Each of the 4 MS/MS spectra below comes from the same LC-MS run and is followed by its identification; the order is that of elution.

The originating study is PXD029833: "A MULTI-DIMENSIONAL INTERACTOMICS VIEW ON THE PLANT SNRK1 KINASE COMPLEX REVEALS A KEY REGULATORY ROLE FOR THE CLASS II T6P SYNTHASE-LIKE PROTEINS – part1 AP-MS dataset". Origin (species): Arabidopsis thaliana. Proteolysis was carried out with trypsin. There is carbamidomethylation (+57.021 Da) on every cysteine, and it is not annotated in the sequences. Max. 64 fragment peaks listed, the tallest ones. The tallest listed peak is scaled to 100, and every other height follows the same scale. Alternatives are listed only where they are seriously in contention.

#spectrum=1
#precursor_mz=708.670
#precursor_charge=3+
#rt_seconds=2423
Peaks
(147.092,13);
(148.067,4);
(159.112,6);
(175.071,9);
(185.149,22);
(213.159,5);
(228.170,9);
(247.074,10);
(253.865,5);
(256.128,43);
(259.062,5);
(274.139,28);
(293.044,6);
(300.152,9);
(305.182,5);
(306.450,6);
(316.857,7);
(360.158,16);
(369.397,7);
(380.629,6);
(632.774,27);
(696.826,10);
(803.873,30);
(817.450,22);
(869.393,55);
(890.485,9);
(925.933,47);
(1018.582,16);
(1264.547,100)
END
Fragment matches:
- b2, 175.071
- int(VL), 213.159
- int(VK), 228.170
- int(MD), 247.074
- b3-H2O, 256.128
- b3, 274.139
- int(LMD), 360.158
- y10++, 632.774
- y11++, 696.826
- y13++, 803.873
- y14++, 869.393
- y15++, 925.933
- y10, 1264.547
Suggested sequence: SSVLMDVKPWDDETDMKK (90%)
Matched intensity: 73%; Cleavages seen: 6 of 17; Neutral mass: 2122.988 Da

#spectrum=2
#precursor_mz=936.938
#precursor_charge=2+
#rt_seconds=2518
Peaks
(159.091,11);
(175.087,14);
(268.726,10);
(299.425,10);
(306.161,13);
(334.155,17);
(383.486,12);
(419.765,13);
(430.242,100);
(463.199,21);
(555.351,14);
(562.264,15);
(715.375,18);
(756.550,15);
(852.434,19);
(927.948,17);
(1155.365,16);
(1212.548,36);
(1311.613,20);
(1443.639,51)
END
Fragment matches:
- imm. W, 159.091
- a2, 306.161
- b2, 334.155
- y4, 430.242
- b3, 463.199
- b4, 562.264
- y7, 715.375
- y8, 852.434
- y11, 1212.548
- y12, 1311.613
- b12, 1443.639
Suggested sequence: FWEVVCAEHGIDPTGR (90%)
Matched intensity: 73%; Cleavages seen: 7 of 15; Neutral mass: 1871.861 Da

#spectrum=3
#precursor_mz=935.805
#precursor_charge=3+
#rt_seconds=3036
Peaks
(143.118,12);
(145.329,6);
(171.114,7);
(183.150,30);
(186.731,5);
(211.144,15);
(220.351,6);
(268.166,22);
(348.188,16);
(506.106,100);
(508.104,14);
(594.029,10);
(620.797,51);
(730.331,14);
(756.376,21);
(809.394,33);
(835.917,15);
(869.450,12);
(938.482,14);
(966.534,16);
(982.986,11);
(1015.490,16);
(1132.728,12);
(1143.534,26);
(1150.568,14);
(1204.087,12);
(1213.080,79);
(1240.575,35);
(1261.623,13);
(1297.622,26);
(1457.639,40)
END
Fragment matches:
- a2, 143.118
- b2, 171.114
- int(LP-CO), 183.150
- int(LP), 211.144
- b3, 268.166
- y4, 348.188
- y12++, 620.797
- y11, 1143.534
- y23-H2O++, 1204.087
- y23++, 1213.080
- y12, 1240.575
- y13, 1297.622
- y14, 1457.639
Suggested sequence: GLPLPTDDTLILVCGPPGMMEHISGGK (90%)
Matched intensity: 53%; Cleavages seen: 8 of 26; Neutral mass: 2804.393 Da

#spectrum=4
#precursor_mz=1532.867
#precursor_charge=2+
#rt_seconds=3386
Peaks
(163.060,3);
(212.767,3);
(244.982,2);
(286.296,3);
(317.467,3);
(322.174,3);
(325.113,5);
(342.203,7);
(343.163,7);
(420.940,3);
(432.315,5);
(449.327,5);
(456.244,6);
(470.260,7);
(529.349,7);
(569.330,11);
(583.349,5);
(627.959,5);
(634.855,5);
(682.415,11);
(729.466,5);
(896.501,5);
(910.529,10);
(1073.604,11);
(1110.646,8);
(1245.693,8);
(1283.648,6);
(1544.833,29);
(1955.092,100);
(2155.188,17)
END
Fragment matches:
- int(DLL), 342.203
- b3, 343.163
- b4, 456.244
- int(QDLL), 470.260
- y4, 529.349
- b5, 569.330
- b6, 682.415
- y6, 729.466
- b8, 910.529
- y10, 1073.604
- b10, 1110.646
- y12, 1245.693
- y15, 1544.833
- y19, 1955.092
- y21, 2155.188
Suggested sequence: VQDLLLLDVTPLSLGLETAGGVMTVLIQR (90%)
Matched intensity: 80%; Cleavages seen: 11 of 28; Neutral mass: 3063.719 Da